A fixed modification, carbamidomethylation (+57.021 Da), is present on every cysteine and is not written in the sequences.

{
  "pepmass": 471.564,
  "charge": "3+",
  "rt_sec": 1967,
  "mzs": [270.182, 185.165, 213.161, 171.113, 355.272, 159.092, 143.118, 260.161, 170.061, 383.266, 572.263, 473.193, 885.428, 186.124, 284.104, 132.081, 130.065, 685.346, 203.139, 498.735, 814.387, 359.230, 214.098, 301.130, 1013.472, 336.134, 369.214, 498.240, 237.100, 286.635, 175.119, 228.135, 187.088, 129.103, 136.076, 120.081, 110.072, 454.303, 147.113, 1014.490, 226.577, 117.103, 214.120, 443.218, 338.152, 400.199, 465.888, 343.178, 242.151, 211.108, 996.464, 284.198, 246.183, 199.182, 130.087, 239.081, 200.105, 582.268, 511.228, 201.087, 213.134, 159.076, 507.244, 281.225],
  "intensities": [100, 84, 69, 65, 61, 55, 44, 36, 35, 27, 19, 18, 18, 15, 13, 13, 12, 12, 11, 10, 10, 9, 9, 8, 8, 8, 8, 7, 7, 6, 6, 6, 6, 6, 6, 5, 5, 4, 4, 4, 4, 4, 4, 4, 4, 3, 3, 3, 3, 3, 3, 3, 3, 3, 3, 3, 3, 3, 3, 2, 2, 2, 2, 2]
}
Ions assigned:
m/z 110.072: immonium H
m/z 159.076: y1-NH3
m/z 159.092: immonium W
m/z 237.100: y3++
m/z 284.104: b2-NH3
m/z 286.635: y4++
m/z 301.130: b2
m/z 336.134: y2
m/z 343.178: y5++
m/z 400.199: b3
m/z 443.218: y7++
m/z 465.888: prec-NH3+++
m/z 473.193: y3
m/z 498.240: y8-H2O++
m/z 498.735: y8-NH3++
m/z 507.244: y8++
m/z 511.228: b4-NH3
m/z 572.263: y4
m/z 582.268: b5-NH3
m/z 685.346: y5
m/z 814.387: y6
m/z 885.428: y7
m/z 996.464: y8-NH3
Candidate: WNVQAEIVHCR[+0.9840] - 85%
Modifications: citrullination on R11; Monoisotopic mass: 1411.6667 Da; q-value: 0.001; Residues the ladder does not order: W1-N2, C10-R11

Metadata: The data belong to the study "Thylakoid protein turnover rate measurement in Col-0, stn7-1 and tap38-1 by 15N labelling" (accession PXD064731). The sample was sourced from Arabidopsis thaliana. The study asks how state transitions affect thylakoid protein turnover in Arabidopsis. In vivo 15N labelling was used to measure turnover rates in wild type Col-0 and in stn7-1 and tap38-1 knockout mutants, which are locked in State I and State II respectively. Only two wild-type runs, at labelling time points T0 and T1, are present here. Recorded for this sample: strain: Col-0; genotype: wild type; treatment: 15N metabolic labelling. Proteins were cut into peptides with trypsin. Instrument and fragmentation method: Orbitrap Exploris 240, HCD.